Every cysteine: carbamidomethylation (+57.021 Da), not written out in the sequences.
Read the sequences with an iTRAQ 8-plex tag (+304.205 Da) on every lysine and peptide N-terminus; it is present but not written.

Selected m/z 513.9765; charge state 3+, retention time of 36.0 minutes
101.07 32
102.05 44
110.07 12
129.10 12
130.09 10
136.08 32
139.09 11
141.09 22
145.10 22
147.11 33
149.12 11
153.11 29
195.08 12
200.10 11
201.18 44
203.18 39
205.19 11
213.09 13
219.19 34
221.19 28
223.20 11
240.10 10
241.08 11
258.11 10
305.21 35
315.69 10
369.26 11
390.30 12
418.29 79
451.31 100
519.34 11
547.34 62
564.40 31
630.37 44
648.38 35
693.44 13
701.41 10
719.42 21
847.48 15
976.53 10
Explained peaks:
y1 451.31
b1 418.29
b2 547.34
b3-18 630.37
imm(E) 102.05
intact tag 305.21
b3 648.38
imm(Q) 101.07
y2 564.40
b4 719.42
b5 847.48
y3 693.44
a1 390.30
internal AQ 200.10
a2 519.34
b6 976.53
b4-18 701.41
Best hit: IETAQELK
P(correct): 0.99
Other candidates: none
Elemental formula: C54[13C]14H118N16[15N]2O21
Theoretical neutral mass: 1538.9129 Da
Share of listed intensity explained: 56%
Source protein: Nucleoporin 58 (NUP58, A0A8C2QUP8)
Protein positions: 432-439

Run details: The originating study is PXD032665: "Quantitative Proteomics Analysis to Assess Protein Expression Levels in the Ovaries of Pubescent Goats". The biological material was derived from Capra hircus. Sample conditions: strain: Anhui white goat; material: ovary; itraq mix: prepubertal and pubertal ovaries. Digestion of the proteins employed trypsin. Instrument | Q Exactive HF.